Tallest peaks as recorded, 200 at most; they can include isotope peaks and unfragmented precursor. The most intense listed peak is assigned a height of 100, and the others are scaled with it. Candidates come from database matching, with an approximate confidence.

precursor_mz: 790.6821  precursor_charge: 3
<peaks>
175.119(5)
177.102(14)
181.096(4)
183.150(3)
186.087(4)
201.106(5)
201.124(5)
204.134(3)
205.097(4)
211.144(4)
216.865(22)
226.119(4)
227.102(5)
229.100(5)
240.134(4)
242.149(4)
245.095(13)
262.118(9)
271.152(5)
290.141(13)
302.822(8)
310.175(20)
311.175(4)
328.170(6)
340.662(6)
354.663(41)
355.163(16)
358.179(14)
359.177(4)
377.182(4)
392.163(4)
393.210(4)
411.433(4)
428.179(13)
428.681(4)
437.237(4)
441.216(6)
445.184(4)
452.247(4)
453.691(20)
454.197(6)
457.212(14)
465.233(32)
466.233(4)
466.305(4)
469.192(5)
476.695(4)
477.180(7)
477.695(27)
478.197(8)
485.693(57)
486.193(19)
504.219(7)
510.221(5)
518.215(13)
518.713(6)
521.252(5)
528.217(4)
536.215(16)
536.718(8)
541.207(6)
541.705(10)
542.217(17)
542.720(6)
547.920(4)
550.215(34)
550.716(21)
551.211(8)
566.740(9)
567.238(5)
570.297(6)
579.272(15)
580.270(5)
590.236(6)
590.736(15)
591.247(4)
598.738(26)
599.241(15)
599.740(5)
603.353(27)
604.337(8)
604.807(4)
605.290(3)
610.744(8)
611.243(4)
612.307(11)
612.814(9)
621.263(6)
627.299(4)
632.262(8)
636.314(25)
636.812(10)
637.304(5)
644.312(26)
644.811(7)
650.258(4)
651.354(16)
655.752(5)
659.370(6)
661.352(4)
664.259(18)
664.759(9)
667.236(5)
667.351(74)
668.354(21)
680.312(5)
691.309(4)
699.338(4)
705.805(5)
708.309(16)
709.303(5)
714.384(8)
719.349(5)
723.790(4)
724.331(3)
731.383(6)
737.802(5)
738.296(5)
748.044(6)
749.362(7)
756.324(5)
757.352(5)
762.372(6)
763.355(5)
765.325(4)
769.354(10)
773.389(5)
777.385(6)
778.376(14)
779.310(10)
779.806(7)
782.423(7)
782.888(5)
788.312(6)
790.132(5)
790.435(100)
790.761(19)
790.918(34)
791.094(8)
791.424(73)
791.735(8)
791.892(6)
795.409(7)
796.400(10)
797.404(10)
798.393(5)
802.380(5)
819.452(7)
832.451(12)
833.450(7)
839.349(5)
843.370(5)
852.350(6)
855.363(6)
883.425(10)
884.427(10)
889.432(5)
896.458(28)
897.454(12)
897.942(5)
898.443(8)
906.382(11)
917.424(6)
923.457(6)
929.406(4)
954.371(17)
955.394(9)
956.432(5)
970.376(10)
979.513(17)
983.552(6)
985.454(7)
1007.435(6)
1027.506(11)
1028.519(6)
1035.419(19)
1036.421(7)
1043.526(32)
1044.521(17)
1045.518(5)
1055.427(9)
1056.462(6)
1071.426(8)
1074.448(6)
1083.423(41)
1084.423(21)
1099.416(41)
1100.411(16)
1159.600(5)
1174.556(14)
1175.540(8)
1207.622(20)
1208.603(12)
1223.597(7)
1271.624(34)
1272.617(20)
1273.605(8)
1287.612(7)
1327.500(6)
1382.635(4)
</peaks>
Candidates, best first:
#1 RNGHNEM[+15.9949]DEPMFTQPLM[+15.9949]YK	0.99
PTMs: oxidation on M7 and oxidation on M17 | Cleavages seen: 16 of 18 | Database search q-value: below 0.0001 | From protein: 2-oxoglutarate dehydrogenase complex component E1 (Ogdh, Q60597) | Species: Mus musculus | Order not fixed by the main ion series: R1-N2, Y18-K19
Peaks accounted for: 183.150 -> int(PL-CO) | 201.106 -> int(PM-CO) | 211.144 -> int(PL) | 226.119 -> int(QP) | 227.102 -> int(EP) | 229.100 -> int(PM) | 271.152 -> b2 | 290.141 -> b5++ | 310.175 -> y2 | 328.170 -> b3 | 354.663 -> b6++ | 355.163 -> b6++ isotope | 358.179 -> int(PLM[+15.9949]) | 377.182 -> int(FTQ) | 393.210 -> y3-CH4SO | 428.179 -> b7++ | 428.681 -> b7++ isotope | 437.237 -> a4 | 457.212 -> y3 | 465.233 -> b4 | 466.233 -> b4 isotope | 476.695 -> b8-H2O++ | 477.180 -> b8-NH3++ | 485.693 -> b8++ | 486.193 -> b8++ isotope | 541.207 -> b9-H2O++ | 541.705 -> b9-NH3++ | 550.215 -> b9++ | 550.716 -> b9++ isotope | 570.297 -> y4 | 579.272 -> b5 | 580.270 -> b5 isotope | 590.236 -> b10-NH3++ | 598.738 -> b10++ | 599.241 -> b10++ isotope | 599.740 -> b10++ 2nd isotope | 603.353 -> y5-CH4SO | 627.299 -> y10-H2O++ | 636.314 -> y10++ | 636.812 -> y10++ isotope | 655.752 -> b11-NH3++ | 664.259 -> b11++ | 664.759 -> b11++ isotope | 667.351 -> y5 | 668.354 -> y5 isotope | 708.309 -> b6 | 737.802 -> b12++ | 769.354 -> parent-CH4SO+++ | 778.376 -> y6-NH3 | 779.310 -> b13-H2O++ | 779.806 -> b13-H2O++ isotope | 788.312 -> b13++ | 795.409 -> y6 | 832.451 -> y7-CH4SO | 833.450 -> y7-CH4SO isotope | 852.350 -> b14++ | 855.363 -> b7 | 896.458 -> y7 | 897.454 -> y7 isotope | 906.382 -> b8-CH4SO | 970.376 -> b8 | 1035.419 -> b9-CH4SO | 1036.421 -> b9-CH4SO isotope | 1043.526 -> y8 | 1044.521 -> y8 isotope | 1045.518 -> y8 2nd isotope | 1071.426 -> a9 | 1099.416 -> b9 | 1100.411 -> b9 isotope | 1174.556 -> y9 | 1207.622 -> y10-CH4SO | 1271.624 -> y10 | 1272.617 -> y10 isotope | 1327.500 -> b11 | 1382.635 -> y11-H2O

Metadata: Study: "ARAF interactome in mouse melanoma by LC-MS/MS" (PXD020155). Derived from Mus musculus. Conditions of this sample: strain: NRAS-mutated mouse melanoma cells; material: cultured melanoma cells; medium: HAM F-12 with 10% fetal bovine serum; extract: anti-ARAF immunoprecipitation, on-bead tryptic digest. The protein sample was treated with trypsin for digestion. Fragmentation by HCD; spectra measured on Q Exactive HF-X.